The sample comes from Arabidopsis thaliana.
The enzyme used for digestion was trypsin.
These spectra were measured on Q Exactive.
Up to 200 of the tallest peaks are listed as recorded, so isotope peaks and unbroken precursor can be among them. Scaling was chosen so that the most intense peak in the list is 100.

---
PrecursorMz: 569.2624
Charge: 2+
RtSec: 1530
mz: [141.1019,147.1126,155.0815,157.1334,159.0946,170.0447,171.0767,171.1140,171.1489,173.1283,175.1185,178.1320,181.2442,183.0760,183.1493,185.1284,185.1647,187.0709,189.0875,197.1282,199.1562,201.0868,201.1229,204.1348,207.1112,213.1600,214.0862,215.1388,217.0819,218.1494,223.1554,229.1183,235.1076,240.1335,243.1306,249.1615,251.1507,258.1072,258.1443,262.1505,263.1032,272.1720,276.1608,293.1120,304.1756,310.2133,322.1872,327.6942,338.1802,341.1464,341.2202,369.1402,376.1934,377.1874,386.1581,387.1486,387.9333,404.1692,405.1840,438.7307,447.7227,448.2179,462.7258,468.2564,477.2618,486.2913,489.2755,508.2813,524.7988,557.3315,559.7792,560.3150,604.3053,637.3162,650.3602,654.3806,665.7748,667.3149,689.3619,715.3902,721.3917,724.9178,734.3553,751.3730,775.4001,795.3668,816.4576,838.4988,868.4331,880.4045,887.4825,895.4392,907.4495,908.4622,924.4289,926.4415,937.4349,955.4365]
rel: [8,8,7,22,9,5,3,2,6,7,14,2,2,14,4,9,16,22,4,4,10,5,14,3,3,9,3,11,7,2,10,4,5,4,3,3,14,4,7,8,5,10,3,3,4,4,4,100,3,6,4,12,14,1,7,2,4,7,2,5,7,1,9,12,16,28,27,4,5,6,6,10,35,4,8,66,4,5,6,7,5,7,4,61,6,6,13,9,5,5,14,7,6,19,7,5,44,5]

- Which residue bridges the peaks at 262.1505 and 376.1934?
  A gap of 114.0429 fits asparagine (N), residue mass 114.0429.

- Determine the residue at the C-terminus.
  R, arginine.

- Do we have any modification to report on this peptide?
  None to report.

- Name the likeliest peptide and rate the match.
  1. EAGEFDLNSR [secure]

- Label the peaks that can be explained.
  * 751.3730 = y6
* 937.4349 = y8
* 604.3053 = y5
* 489.2755 = y4
* 175.1185 = y1
* 183.0760 = b2-H2O
* 376.1934 = y3
* 369.1402 = b4-H2O
* 262.1505 = y2
* 201.0868 = b2
* 880.4045 = y7
* 734.3553 = y6-NH3
* 258.1072 = b3
* 387.1486 = b4

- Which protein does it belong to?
  (thale cress) hypothetical protein (AT9943_LOCUS19399, A0A7G2F951), residues 710 to 719 (shared; other genes: 1).

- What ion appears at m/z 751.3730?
  m/z 751.3730 is due to y6, that is, the last 6 residues (FDLNSR), charge 1+.

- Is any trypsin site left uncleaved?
  None present.

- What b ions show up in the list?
  b2, b3 and b4.